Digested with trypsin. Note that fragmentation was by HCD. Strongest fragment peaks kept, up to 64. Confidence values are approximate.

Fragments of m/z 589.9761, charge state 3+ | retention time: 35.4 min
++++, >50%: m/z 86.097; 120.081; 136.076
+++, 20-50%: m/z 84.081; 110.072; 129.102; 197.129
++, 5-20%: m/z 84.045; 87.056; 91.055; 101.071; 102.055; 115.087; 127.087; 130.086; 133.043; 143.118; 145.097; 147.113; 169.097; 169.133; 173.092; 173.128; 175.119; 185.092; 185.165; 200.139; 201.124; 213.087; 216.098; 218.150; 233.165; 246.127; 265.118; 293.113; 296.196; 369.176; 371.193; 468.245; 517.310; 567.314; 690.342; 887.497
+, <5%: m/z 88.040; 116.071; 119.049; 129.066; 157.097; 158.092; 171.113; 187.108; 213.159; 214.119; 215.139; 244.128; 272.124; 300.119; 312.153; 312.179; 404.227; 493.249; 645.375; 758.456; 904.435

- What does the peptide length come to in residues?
  Residue count: 17.

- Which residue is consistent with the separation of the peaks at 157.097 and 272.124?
  Difference 115.027, in line with aspartate (D) (residue mass 115.027).

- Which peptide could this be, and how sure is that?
  VGDPVVISPDVTNEQAK 99%

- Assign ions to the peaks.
  147.113,y1
218.150,y2
690.342,y6
904.435,y8
157.097,b2
272.124,b3
369.176,b4
468.245,b5
567.314,b6
130.086,y1-NH3
200.139,y2-H2O
201.124,y2-NH3
129.102,a2
244.128,a3
296.196,int(PVV)
300.119,int(SPD)
312.153,int(DPV)
84.045,imm. E-H2O
84.081,imm. K-NH3
86.097,imm. L/I
87.056,imm. N
88.040,imm. D
101.071,imm. Q
102.055,imm. E

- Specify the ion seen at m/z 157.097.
  Peak at m/z 157.097, assigned b2: the first 2 residues (VG), charge 1+.

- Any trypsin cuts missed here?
  No missed sites.

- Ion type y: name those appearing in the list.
  y1, y2, y6 and y8.